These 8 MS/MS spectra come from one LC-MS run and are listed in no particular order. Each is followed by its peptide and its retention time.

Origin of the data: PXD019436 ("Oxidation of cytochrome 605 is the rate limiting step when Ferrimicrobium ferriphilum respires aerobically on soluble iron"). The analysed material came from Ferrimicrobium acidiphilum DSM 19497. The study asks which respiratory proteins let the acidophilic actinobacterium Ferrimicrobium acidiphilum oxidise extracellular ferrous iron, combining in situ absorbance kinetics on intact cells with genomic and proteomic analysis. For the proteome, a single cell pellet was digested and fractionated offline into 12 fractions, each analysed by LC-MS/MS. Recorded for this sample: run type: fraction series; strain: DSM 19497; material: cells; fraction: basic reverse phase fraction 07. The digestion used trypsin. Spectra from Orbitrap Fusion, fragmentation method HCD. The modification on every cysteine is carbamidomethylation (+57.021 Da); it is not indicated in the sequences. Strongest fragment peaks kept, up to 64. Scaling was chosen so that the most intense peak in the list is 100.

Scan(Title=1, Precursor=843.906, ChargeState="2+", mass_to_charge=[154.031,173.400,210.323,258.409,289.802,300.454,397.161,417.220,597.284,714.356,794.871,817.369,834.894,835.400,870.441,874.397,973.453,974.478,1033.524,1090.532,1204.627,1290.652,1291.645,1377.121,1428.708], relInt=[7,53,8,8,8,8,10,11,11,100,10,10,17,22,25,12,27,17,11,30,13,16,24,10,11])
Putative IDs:
1. VCHSLGYGVPAENQR (prob. 99%)
Peak annotations: 417.220: y3 | 714.356: y6 | 870.441: y8 | 1033.524: y9 | 1090.532: y10 | 1290.652: y12 | 397.161: b3 | 597.284: b5 | 817.369: b7 | 874.397: b8 | 973.453: b9 | 834.894: p-H2O^2 | 835.400: p-NH3^2 | 1291.645: y12+i
Retention time: 22.5 min

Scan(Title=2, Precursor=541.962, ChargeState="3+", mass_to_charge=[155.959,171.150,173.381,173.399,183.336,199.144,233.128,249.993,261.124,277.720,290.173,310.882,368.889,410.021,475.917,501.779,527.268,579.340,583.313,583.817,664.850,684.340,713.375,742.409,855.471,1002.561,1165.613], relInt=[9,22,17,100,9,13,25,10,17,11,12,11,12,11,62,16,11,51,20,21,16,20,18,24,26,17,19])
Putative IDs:
1. VVPYYFLYPHIGR (prob. 99%)
Peak annotations: 579.340: y5 | 290.173: y5^2 | 742.409: y6 | 855.471: y7 | 1002.561: y8 | 501.779: y8^2 | 1165.613: y9 | 583.313: y9^2 | 664.850: y10^2 | 713.375: y11^2 | 475.917: y11^3 | 199.144: b2 | 233.128: y4-NH3^2 | 171.150: a2 | 261.124: int. PY | 684.340: int. PYYFL | 583.817: y9^2+i
Retention time: 38.5 min

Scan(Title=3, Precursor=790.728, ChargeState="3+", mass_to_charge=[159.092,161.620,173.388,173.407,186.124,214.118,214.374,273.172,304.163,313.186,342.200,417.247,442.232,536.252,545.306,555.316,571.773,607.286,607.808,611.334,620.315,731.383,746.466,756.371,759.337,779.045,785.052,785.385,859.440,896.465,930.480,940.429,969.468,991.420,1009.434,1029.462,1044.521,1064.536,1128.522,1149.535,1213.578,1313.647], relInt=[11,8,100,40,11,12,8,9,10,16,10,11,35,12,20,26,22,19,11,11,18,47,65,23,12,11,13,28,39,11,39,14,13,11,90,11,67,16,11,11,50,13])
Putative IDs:
1. ELADDREELAALNAQWQLER (prob. 99%)
Peak annotations: 304.163: y2 | 417.247: y3 | 545.306: y4 | 731.383: y5 | 859.440: y6 | 930.480: y7 | 1044.521: y8 | 1064.536: y18^2 | 536.252: b9^2 | 571.773: b10^2 | 1213.578: b11 | 607.286: b11^2 | 756.371: b14^2 | 785.052: p-NH3^3 | 159.092: imm. W | 785.385: p-NH3^3+i
Retention time: 37.6 min

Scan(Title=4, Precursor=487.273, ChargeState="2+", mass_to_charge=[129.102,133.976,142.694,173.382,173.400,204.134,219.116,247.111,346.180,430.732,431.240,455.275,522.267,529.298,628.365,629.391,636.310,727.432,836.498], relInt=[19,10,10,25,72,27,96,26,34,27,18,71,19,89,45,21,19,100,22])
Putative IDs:
1. M[Oxidation]VVVPVEGK (prob. 99%)
Peak annotations: 204.134: y2 | 529.298: y5 | 628.365: y6 | 727.432: y7 | 247.111: b2 | 346.180: b3 | 129.102: y1-H2O | 219.116: a2 | 455.275: p-CH4SO^2
Retention time: 23.1 min

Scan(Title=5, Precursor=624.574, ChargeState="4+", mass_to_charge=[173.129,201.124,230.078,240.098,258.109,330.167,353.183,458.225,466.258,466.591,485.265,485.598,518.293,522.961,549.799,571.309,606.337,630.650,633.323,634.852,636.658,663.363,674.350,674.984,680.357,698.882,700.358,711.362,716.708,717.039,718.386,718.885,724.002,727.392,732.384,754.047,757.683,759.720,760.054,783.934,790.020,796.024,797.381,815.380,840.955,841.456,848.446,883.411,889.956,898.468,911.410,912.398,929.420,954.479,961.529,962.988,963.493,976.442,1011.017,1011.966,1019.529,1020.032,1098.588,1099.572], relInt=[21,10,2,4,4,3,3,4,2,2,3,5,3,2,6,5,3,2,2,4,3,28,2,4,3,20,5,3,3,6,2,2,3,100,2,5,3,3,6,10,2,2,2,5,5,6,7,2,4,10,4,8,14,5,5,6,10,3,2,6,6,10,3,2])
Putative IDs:
1. TVEQLEDNLGAGGLHLSKDETIR (prob. 99%)
Peak annotations: 518.293: y4 | 633.323: y5 | 848.446: y7 | 961.529: y8 | 1098.588: y9 | 549.799: y9^2 | 606.337: y10^2 | 634.852: y11^2 | 663.363: y12^2 | 698.882: y13^2 | 466.258: y13^3 | 727.392: y14^2 | 485.265: y14^3 | 783.934: y15^2 | 522.961: y15^3 | 840.955: y16^2 | 898.468: y17^2 | 962.988: y18^2 | 1019.529: y19^2 | 201.124: b2 | 330.167: b3 | 458.225: b4 | 571.309: b5 | 700.358: b6 | 815.380: b7 | 929.420: b8 | 718.386: y14-H2O^2 | 718.885: y14-NH3^2 | 889.956: y17-NH3^2 | 954.479: y18-NH3^2 | 1011.017: y19-NH3^2 | 911.410: b8-H2O | 912.398: b8-NH3 | 173.129: a2 | 230.078: int. DN | 240.098: int. EQ-H2O | 258.109: int. EQ | 466.591: y13^3+i | 485.598: y14^3+i | 841.456: y16^2+i | 963.493: y18^2+i | 1020.032: y19^2+i
Retention time: 31.7 min

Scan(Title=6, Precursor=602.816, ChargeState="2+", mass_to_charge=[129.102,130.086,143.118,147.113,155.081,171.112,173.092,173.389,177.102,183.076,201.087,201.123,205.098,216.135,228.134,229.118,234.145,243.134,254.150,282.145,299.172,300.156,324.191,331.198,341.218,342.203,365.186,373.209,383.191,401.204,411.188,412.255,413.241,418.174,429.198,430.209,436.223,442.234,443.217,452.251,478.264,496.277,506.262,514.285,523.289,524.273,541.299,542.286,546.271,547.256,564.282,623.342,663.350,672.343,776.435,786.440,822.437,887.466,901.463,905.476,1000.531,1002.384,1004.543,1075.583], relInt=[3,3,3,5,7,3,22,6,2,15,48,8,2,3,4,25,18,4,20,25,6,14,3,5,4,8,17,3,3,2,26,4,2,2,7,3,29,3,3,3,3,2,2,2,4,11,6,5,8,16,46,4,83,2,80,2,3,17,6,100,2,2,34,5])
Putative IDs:
1. EAVELVQAMSK (prob. 99%)
Peak annotations: 147.113: y1 | 234.145: y2 | 365.186: y3 | 436.223: y4 | 564.282: y5 | 663.350: y6 | 776.435: y7 | 905.476: y8 | 1004.543: y9 | 1075.583: y10 | 201.087: b2 | 300.156: b3 | 429.198: b4 | 542.286: b5 | 129.102: y1-H2O | 130.086: y1-NH3 | 216.135: y2-H2O | 546.271: y5-H2O | 547.256: y5-NH3 | 887.466: y8-H2O | 183.076: b2-H2O | 282.145: b3-H2O | 411.188: b4-H2O | 524.273: b5-H2O | 623.342: b6-H2O | 822.437: b8-H2O | 173.092: a2 | 401.204: a4 | 514.285: a5 | 143.118: int. AV-CO | 171.112: int. AV | 201.123: int. VE-CO | 228.134: int. VQ | 229.118: int. VE | 243.134: int. EL | 299.172: int. VQA | 324.191: int. VEL-H2O | 341.218: int. LVQ | 342.203: int. VEL | 412.255: int. LVQA | 413.241: int. AVEL | 418.174: int. QAMS | 430.209: int. VQAM
Retention time: 29.7 min

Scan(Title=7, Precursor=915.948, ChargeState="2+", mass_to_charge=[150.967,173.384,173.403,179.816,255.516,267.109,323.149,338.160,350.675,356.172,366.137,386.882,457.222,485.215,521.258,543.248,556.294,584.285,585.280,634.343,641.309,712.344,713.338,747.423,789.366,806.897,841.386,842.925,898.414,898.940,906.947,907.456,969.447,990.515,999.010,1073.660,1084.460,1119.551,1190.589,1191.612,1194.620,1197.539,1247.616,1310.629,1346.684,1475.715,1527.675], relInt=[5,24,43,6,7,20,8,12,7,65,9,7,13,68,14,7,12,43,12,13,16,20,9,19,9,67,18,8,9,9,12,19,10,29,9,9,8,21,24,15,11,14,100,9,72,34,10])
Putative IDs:
1. FAHEVGAEGADLLTDSAK (prob. 99%)
Peak annotations: 521.258: y5 | 634.343: y6 | 747.423: y7 | 990.515: y10 | 1119.551: y11 | 1190.589: y12 | 1247.616: y13 | 1346.684: y14 | 1475.715: y15 | 806.897: y16^2 | 356.172: b3 | 485.215: b4 | 584.285: b5 | 641.309: b6 | 712.344: b7 | 841.386: b8 | 898.414: b9 | 969.447: b10 | 1084.460: b11 | 1197.539: b12 | 1310.629: b13 | 338.160: b3-H2O | 457.222: a4 | 906.947: p-H2O^2 | 267.109: int. HE | 907.456: p-H2O^2+i
Retention time: 28.9 min

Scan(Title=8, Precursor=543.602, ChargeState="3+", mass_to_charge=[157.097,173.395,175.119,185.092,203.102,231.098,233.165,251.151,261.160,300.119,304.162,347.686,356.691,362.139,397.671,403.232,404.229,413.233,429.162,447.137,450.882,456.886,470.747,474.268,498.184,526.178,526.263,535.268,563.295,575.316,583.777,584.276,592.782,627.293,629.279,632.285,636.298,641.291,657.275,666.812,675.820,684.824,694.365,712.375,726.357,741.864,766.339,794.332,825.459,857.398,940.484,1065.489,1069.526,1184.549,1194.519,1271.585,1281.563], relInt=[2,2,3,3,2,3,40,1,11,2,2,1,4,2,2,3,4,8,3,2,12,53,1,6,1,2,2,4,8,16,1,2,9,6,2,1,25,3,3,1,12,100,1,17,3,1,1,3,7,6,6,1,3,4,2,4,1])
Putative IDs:
1. FLPSDEDIHTAVER (prob. 99%)
Peak annotations: 175.119: y1 | 304.162: y2 | 403.232: y3 | 474.268: y4 | 575.316: y5 | 712.375: y6 | 356.691: y6^2 | 825.459: y7 | 413.233: y7^2 | 940.484: y8 | 470.747: y8^2 | 1069.526: y9 | 535.268: y9^2 | 1184.549: y10 | 592.782: y10^2 | 1271.585: y11 | 636.298: y11^2 | 684.824: y12^2 | 456.886: y12^3 | 261.160: b2 | 694.365: y6-H2O | 347.686: y6-H2O^2 | 404.229: y7-H2O^2 | 526.263: y9-H2O^2 | 583.777: y10-H2O^2 | 627.293: y11-H2O^2 | 675.820: y12-H2O^2 | 233.165: a2 | 157.097: int. PS-CO | 185.092: int. PS | 251.151: int. IH | 300.119: int. PSD | 429.162: int. PSDE | 447.137: int. SDED | 657.275: int. PSDEDI | 584.276: y10-H2O^2+i
Retention time: 27.2 min